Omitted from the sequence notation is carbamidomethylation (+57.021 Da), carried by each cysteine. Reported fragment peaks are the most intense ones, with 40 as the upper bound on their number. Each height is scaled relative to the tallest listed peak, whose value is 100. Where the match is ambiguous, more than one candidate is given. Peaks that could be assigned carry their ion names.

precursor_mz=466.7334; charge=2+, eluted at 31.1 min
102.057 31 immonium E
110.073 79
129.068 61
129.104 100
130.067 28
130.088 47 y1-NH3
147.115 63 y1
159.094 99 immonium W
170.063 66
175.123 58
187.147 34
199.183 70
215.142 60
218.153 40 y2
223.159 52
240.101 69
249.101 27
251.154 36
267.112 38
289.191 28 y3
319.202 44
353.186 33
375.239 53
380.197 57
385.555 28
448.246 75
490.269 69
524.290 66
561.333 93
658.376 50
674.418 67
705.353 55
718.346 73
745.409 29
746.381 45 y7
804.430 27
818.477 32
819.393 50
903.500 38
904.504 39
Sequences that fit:
* WNEDVAAK	0.98
Mods: none | Chemical formula: C41H61N11O14 | Matched intensity: 17% | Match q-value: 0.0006

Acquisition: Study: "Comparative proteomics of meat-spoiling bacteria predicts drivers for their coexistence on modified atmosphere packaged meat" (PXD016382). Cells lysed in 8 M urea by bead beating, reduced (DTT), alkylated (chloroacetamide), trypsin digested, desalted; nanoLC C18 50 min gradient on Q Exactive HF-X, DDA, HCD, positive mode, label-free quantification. Conditions of this sample: material: bacterial cells; medium: meat simulation medium; time: exponential growth phase. Cleaved with trypsin. MS/MS on Q Exactive HF-X, fragmentation by HCD.